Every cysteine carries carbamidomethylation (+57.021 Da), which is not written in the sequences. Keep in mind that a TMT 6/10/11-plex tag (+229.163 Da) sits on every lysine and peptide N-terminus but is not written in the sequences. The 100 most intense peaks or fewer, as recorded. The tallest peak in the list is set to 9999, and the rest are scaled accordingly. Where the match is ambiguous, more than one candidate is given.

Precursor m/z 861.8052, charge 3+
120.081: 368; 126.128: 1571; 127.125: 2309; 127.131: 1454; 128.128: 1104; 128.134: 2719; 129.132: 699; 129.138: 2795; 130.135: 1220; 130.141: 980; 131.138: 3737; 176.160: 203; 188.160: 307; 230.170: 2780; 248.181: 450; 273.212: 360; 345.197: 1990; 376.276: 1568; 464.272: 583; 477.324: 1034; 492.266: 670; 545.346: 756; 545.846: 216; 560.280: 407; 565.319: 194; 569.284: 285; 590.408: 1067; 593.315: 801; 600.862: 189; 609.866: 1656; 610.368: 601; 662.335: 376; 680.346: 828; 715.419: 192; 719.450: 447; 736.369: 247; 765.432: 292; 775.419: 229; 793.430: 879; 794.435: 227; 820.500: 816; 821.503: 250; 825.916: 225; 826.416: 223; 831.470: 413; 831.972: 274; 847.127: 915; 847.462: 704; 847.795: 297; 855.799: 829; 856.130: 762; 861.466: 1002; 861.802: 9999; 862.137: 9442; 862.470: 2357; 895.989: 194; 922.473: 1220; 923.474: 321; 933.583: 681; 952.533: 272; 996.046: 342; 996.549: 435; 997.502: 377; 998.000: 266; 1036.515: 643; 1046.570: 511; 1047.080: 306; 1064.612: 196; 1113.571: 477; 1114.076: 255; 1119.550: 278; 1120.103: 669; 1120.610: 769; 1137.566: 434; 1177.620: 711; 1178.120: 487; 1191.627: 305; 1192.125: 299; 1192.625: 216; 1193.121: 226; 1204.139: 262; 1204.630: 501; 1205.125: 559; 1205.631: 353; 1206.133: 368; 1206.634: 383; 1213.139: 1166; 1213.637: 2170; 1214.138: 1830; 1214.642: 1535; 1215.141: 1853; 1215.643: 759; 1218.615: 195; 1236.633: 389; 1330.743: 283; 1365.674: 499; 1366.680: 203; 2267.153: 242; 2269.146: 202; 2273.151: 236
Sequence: DFTSLENTVEERLTELTK
Estimated confidence: 0.99
Mods: only the fixed ones
Chemical formula: C107[13C]8H189N25[15N]2O39
Calculated mass: 2582.3845 Da
Precursor error: +3.6 ppm
Explained intensity: 77%
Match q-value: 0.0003
Protein match: Cytoskeleton-associated protein 4 (CKAP4, Q07065)
Order taken from the database: none
Fragment annotation:
y1 376.276
y2 477.324
y3 590.408
y4 719.450
y5 820.500
y6 933.583
y7++ 545.346
y8++ 609.866
y12++ 831.470
y13++ 895.989
y14++ 952.533
y15++ 996.046
y16++ 1046.570
y17++ 1120.103
b1 345.197
b2 492.266
b3 593.315
b4 680.346
b5 793.430
b6 922.473
b7 1036.515
b8 1137.566
b9 1236.633
b10 1365.674
b12++ 825.916
b15++ 997.502
y8-H2O++ 600.862
y9-NH3 1330.743
b4-H2O 662.335
b5-H2O 775.419
b8-H2O 1119.550
b9-H2O 1218.615
a2 464.272
a3 565.319
a5 765.432
parent-H2O+++ 855.799
parent+++ 861.802
imm(F) 120.081
cleaved tag 230.170
reporter ion 126.128
reporter ion 127.125
reporter ion 127.131
reporter ion 128.128
reporter ion 128.134
reporter ion 129.132
reporter ion 129.138
reporter ion 130.135
reporter ion 130.141
reporter ion 131.138
y7++ iso1 545.846
y8++ iso1 610.368
b5 iso1 794.435
y5 iso1 821.503
b12++ iso1 826.416
y12++ iso1 831.972
parent-H2O+++ iso1 856.130
parent+++ iso1 862.137
parent+++ iso2 862.470
b6 iso1 923.474
y15++ iso1 996.549
b15++ iso1 998.000
y16++ iso1 1047.080
y17++ iso1 1120.610
b10 iso1 1366.680

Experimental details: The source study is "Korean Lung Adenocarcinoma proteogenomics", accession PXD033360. The sample was taken from Homo sapiens. Experimental condition: material: lung tissue; clinical group: never-smoker lung adenocarcinoma without EGFR or ALK alteration; extract: tryptic peptides, high-pH reversed-phase fraction, global proteome; fraction: 11. Proteins were subjected to digestion with trypsin. Instrument: Q Exactive; fragmentation: HCD.